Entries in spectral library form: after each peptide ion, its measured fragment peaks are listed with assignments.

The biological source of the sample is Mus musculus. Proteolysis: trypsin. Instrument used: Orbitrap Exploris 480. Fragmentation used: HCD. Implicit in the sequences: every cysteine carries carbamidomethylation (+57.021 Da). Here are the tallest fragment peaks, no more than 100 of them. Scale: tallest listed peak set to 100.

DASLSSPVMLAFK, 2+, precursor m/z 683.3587
110.072 / 2.5
120.081 / 19.2 imm(F)
129.102 / 7.8 y(1)-H2O
130.086 / 3.5 y(1)-NH3
133.044 / 2.6
136.075 / 6.9
143.118 / 10.7
147.113 / 10.5 y(1)
157.133 / 2.6 LA-CO internal
159.077 / 27.4 a(2)
171.113 / 18.2
173.129 / 28.8 SL-CO internal
175.119 / 3.2
185.129 / 2.9 LA internal
185.165 / 3.9
187.072 / 35.9 b(2)
197.129 / 3.0 PV internal
201.087 / 3.9
201.124 / 19.7 SL internal
229.082 / 5.1
243.136 / 2.6
244.166 / 4.5
246.109 / 5.8 a(3)
253.119 / 2.9
254.151 / 2.5
256.093 / 47.6 b(3)-H2O
270.146 / 4.0 SLS-H2O internal
274.104 / 44.0 b(3)
277.118 / 3.1
288.154 / 3.3 SLS internal
294.183 / 8.8 y(2)
300.157 / 4.1
328.171 / 4.3 PVM internal
331.144 / 2.7
341.183 / 8.5
343.125 / 2.7
357.178 / 3.7
359.194 / 4.0 a(4)
365.220 / 11.2 y(3)
369.177 / 15.9 b(4)-H2O
387.189 / 6.3 b(4)
399.223 / 4.3
403.235 / 3.9 y(7)++
406.159 / 2.9
412.147 / 2.7
412.269 / 2.9
415.201 / 3.0 SPVM internal
456.210 / 3.0 b(5)-H2O
474.220 / 4.2 b(5)
478.304 / 9.3 y(4)
502.237 / 3.0
512.292 / 7.8 PVMLA internal
520.294 / 6.2
528.288 / 2.5
577.306 / 3.7
579.302 / 2.7
581.319 / 5.2 y(11)-H2O++
597.304 / 3.5
599.325 / 3.9
609.343 / 10.6 y(5)
615.319 / 4.0
633.372 / 4.3
650.334 / 3.0
668.342 / 5.1
686.350 / 5.1
708.411 / 2.8 y(6)
734.423 / 8.1
746.380 / 3.0
786.919 / 2.5
787.447 / 8.8
805.465 / 52.5 y(7)
810.475 / 2.6
833.421 / 2.9
835.477 / 15.4
867.510 / 12.3
868.492 / 3.9
886.525 / 7.1
887.514 / 2.5
892.496 / 40.2 y(8)
894.492 / 2.5
921.474 / 5.2
925.457 / 3.2
926.481 / 2.7
943.510 / 7.1
961.507 / 3.7
966.549 / 15.5
967.528 / 6.8
968.489 / 6.5
979.529 / 100.0 y(9)
981.518 / 6.8
1050.513 / 4.4
1065.652 / 3.1
1081.540 / 16.8
1083.529 / 3.4
1092.612 / 18.7 y(10)
1106.626 / 2.7
1136.686 / 3.5
1179.651 / 11.4 y(11)
1194.618 / 7.8
1265.649 / 2.5
ID confidence: confident, 99%

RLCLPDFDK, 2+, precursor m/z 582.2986
110.071 / 42.3
113.055 / 3.3
116.017 / 4.9
120.081 / 33.4 imm(F)
129.102 / 54.0 y(1)-H2O
130.086 / 31.6 y(1)-NH3
136.076 / 55.9
147.113 / 59.2 y(1)
169.098 / 4.2
173.128 / 5.3
175.120 / 6.6
197.128 / 4.2
199.181 / 5.1
201.125 / 3.5
213.088 / 8.1 PD internal
215.140 / 14.7
226.120 / 6.0
227.176 / 3.5
236.111 / 3.9
239.114 / 3.5
243.135 / 4.7
244.130 / 5.8 y(2)-H2O
249.160 / 12.8
253.093 / 25.1
260.198 / 6.3
261.125 / 3.7
262.140 / 31.4 y(2)
277.155 / 3.8
308.162 / 3.3
326.173 / 5.6 LPD internal
328.210 / 4.1
364.128 / 5.6
379.199 / 3.7
380.207 / 5.7
382.135 / 9.4
409.209 / 36.2 y(3)
430.225 / 6.1 b(3)
433.214 / 3.8
446.236 / 4.1
447.217 / 3.6
451.165 / 3.3
467.226 / 3.6
468.240 / 3.2
469.170 / 3.7
469.249 / 3.8
471.215 / 21.9
475.178 / 8.9
495.220 / 9.1
515.311 / 14.7 a(4)
516.323 / 3.5
521.249 / 3.6
525.242 / 6.7
543.309 / 30.1 b(4)
545.319 / 7.6
554.254 / 9.2
556.305 / 16.6
563.292 / 6.4
564.236 / 32.3
573.296 / 7.6 p-H2O++
573.789 / 17.3 p-NH3++
577.294 / 3.4
577.791 / 4.2
584.297 / 32.4
621.287 / 15.2 y(5)
625.301 / 3.3
626.827 / 5.5
634.320 / 8.4
657.392 / 4.3
660.343 / 5.1
669.390 / 6.5
696.334 / 6.0
697.381 / 17.6
733.856 / 3.4
734.360 / 6.3
738.361 / 8.3 b(6)-NH3
755.388 / 100.0 b(6)
757.360 / 8.6
771.392 / 5.3
789.351 / 3.3
790.405 / 3.8
809.425 / 5.4
816.428 / 3.2
846.417 / 3.8
850.488 / 3.8
885.437 / 7.6 b(7)-NH3
886.417 / 8.2
902.455 / 24.6 b(7)
920.491 / 9.2
928.543 / 3.6
937.485 / 6.0
945.501 / 3.2
975.462 / 4.6
1000.456 / 6.6 b(8)-NH3
1017.481 / 62.0 b(8)
1031.480 / 3.3
1035.508 / 7.8
1036.495 / 4.6
1048.506 / 6.2
1049.490 / 12.8
1138.530 / 4.7
ID confidence: confident, 99%

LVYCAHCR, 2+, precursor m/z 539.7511
110.072 / 3.6 imm(H)
129.066 / 3.0
129.102 / 17.9
130.087 / 2.6
133.043 / 5.3 imm(C(cam))
136.076 / 68.1 imm(Y)
136.089 / 3.2
147.044 / 3.1
147.113 / 5.6
155.081 / 4.3
157.134 / 2.4
159.112 / 2.7
169.061 / 5.1
169.098 / 4.2
173.092 / 9.9
175.119 / 17.4 y(1)
181.097 / 19.1
183.077 / 6.7
185.165 / 58.3 a(2)
185.186 / 2.7
186.088 / 6.6
187.108 / 5.2
201.087 / 9.7
201.124 / 3.1
209.103 / 4.2 AH internal
213.160 / 24.5 b(2)
217.082 / 2.2
228.171 / 3.4
235.144 / 2.3
262.151 / 2.4
275.104 / 5.1
292.129 / 10.0
296.107 / 3.1 YC-CO internal
298.140 / 7.3
307.142 / 5.9
312.119 / 4.6
312.178 / 3.6
316.150 / 10.7
324.102 / 4.5 YC internal
330.130 / 2.2
335.149 / 7.8 y(2)
352.142 / 9.3 y(5)++
382.226 / 3.7
387.223 / 2.8
398.201 / 2.8
430.201 / 2.6
432.727 / 3.8
433.237 / 3.5
433.674 / 48.6 y(6)++
437.746 / 6.2
446.748 / 3.5
448.668 / 4.3
459.246 / 3.7
472.206 / 12.0 y(3)
483.208 / 12.3 y(7)++
490.264 / 26.6
498.240 / 4.4
505.282 / 3.8
522.269 / 2.4
523.269 / 3.6
530.239 / 6.1
530.787 / 3.9
536.283 / 30.2
542.285 / 2.9
543.246 / 27.0 y(4)
606.283 / 4.5
613.319 / 4.7
617.366 / 2.4
653.239 / 4.4
655.238 / 7.7
664.377 / 16.0
677.322 / 6.6
684.359 / 5.1
686.251 / 2.5 y(5)-NH3
703.277 / 40.2 y(5)
721.356 / 3.0
748.358 / 5.4
749.350 / 3.1
763.447 / 9.6
784.281 / 2.2
785.279 / 7.2
786.277 / 32.0
801.462 / 2.7
805.433 / 4.1
813.401 / 3.5
849.297 / 5.6
864.452 / 2.7
866.339 / 100.0 y(6)
866.559 / 2.7
867.540 / 2.2
872.502 / 6.4
877.411 / 7.6
891.460 / 4.7
892.471 / 19.3
895.377 / 3.7
896.326 / 2.8
897.315 / 10.4
914.346 / 2.7
965.409 / 10.5 y(7)
979.518 / 4.1
ID confidence: confident, 99%

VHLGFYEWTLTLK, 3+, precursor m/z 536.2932
110.071 / 14.6 imm(H)
120.081 / 26.9 imm(F)
124.431 / 2.3
129.102 / 10.4 y(1)-H2O
130.052 / 3.7
130.065 / 38.2
130.086 / 8.3 y(1)-NH3
132.081 / 5.6
136.076 / 100.0 imm(Y)
136.089 / 3.9
147.113 / 16.8 y(1)
156.078 / 2.8
157.098 / 2.6
159.092 / 77.4 imm(W)
159.109 / 3.4
166.061 / 6.4
170.060 / 4.9
175.118 / 2.3
185.092 / 2.2
187.087 / 7.3
187.144 / 10.0 TL-CO internal
199.181 / 8.6
201.124 / 2.1
209.140 / 3.0 a(2)
215.140 / 7.6 TL internal
220.109 / 7.0
221.128 / 2.7
223.156 / 2.7 HL-CO internal
227.176 / 4.8
237.135 / 29.6 b(2)
251.152 / 6.1 HL internal
252.134 / 4.3
260.198 / 13.1 y(2)
263.662 / 2.3
270.123 / 6.3 WT-H2O internal
283.146 / 3.2
288.135 / 7.3 WT internal
288.191 / 3.7 y(5)++
293.114 / 5.1 YE internal
298.118 / 3.8
298.179 / 4.5
316.188 / 3.8 TLT internal
318.185 / 3.7
322.683 / 4.6
336.168 / 5.5
339.181 / 2.3
342.201 / 2.6
345.192 / 14.1
350.218 / 17.8 b(3)
355.178 / 2.4
361.245 / 26.8 y(3)
372.719 / 15.4 y(6)-NH3++
381.231 / 4.4 y(6)++
383.208 / 3.2
399.168 / 2.3
407.240 / 11.8 b(4)
411.260 / 3.0
440.252 / 3.7
441.219 / 4.2
455.240 / 7.3 HLGF internal
456.329 / 2.5
474.328 / 22.4 y(4)
484.253 / 4.7
526.314 / 16.5 a(5)
553.329 / 8.6
554.308 / 46.7 b(5)
556.308 / 2.7
557.368 / 4.0 y(5)-H2O
575.269 / 3.8
575.377 / 60.0 y(5)
587.368 / 2.5
597.344 / 3.8
618.307 / 5.1
638.365 / 3.8
638.875 / 2.8
680.872 / 2.4
689.376 / 11.6 a(6)
690.392 / 5.8
695.926 / 2.4
717.370 / 34.6 b(6)
727.392 / 2.3
730.393 / 2.9
739.351 / 2.4
743.443 / 7.3 y(6)-H2O
747.361 / 5.0
761.456 / 59.0 y(6)
803.447 / 3.2
818.426 / 8.9
819.416 / 3.5
846.414 / 37.1 b(7)
854.468 / 2.7
872.493 / 9.1 y(7)-H2O
876.987 / 3.8
886.424 / 5.9
890.500 / 13.1 y(7)
973.445 / 5.5
974.465 / 3.6
986.475 / 4.0
1033.516 / 3.1
1223.665 / 3.5
ID confidence: confident, 99%